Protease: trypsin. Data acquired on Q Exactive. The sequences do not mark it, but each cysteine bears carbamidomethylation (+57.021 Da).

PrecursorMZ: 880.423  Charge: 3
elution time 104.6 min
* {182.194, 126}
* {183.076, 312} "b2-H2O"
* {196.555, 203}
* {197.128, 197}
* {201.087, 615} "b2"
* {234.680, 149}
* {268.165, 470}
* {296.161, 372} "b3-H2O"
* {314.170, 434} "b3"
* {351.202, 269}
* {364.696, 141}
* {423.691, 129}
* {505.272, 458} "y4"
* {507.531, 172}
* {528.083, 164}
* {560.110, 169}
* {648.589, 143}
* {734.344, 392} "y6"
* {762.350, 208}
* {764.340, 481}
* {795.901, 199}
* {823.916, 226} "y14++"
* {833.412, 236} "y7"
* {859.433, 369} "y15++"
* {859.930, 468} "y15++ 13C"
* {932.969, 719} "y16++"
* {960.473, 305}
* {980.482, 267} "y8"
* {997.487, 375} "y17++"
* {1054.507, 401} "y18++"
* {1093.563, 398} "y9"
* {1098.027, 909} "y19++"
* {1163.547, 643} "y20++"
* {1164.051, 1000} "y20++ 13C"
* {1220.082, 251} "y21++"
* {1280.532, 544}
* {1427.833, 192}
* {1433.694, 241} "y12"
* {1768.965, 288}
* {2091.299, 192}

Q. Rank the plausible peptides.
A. EALMSNEFAGRPQDLFVNDTTQR (secure)

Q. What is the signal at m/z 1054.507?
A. The peak at m/z 1054.507 is assigned to y18++, which represents the last 18 residues (NEFAGRPQDLFVNDTTQR), charge 2+.

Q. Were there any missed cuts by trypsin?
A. The peptide contains none.